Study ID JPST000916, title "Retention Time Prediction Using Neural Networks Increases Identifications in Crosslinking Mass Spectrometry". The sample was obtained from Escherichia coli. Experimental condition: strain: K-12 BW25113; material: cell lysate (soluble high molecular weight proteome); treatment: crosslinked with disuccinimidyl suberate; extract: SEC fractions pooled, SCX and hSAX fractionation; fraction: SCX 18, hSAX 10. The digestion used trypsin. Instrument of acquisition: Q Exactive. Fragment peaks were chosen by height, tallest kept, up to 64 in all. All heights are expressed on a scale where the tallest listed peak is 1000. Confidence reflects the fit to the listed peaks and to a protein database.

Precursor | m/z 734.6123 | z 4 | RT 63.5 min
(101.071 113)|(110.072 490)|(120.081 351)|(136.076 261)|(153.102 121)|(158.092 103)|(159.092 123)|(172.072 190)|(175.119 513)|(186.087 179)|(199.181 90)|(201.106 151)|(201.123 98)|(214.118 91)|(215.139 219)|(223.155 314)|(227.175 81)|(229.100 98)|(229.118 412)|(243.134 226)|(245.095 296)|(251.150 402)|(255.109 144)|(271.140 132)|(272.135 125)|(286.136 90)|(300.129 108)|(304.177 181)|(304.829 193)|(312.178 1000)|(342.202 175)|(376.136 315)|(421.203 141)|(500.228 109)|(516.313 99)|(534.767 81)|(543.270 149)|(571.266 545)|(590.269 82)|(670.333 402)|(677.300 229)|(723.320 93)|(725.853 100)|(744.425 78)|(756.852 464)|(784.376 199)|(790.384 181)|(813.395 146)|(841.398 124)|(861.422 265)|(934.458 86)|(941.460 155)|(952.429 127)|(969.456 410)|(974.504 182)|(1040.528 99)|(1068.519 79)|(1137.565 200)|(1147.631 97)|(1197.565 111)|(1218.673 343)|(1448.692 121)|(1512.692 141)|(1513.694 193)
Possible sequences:
1) DRPMAVNGQVEILPMM[Oxidation]YLALSYDHR - 60%
2) DRPMAVNGQVEILPM[Oxidation]MYLALSYDHR - 35%
Localization is not certain.
Protein match: Dihydrolipoyllysine-residue succinyltransferase component of 2-oxoglutarate dehydrogenase complex (sucB, P0AFG7) | Protein positions: 353-377 | Neutral mass: 2934.420 Da
Fragment assignments (best match): 312.178 [y2], 571.266 [b5], 175.119 [y1], 110.072 [immonium H], 756.852 [y12++], 229.118 [int. VE], 969.456 [b9], 670.333 [b6], 376.136 [int. PMM[Oxidation]], 861.422 [y7], 136.076 [immonium Y], 677.300 [y5], 243.134 [int. EI], 215.139 [int. EI-CO], 1137.565 [y9], 784.376 [b7], 1513.694 [y12 13C], 172.072 [int. NG], 974.504 [y8], 790.384 [y6], 186.087 [int. GQ], 342.202 [int. VEI], 941.460 [a9], 201.106 [int. PM-CO], 543.270 [a5], 813.395 [y13++], 255.109 [b2-NH3], 421.203 [b8++], 1512.692 [y12], 271.140 [int. VNG], 952.429 [b9-NH3], 272.135 [b2], 841.398 [b8], 1448.692 [y12-CH4SO], 101.071 [immonium Q], 1197.565 [b11], 500.228 [b4], 300.129 [int. NGQ], 158.092 [y1-NH3], 1040.528 [a10], 229.100 [int. PM], 201.123 [int. LS], 723.320 [int. PMM[Oxidation]YLA], 214.118 [int. VN], 199.181 [int. IL-CO], 286.136 [b5++], 934.458 [y15++], 590.269 [y4], 534.767 [b10++], 227.175 [int. IL], 1068.519 [b10]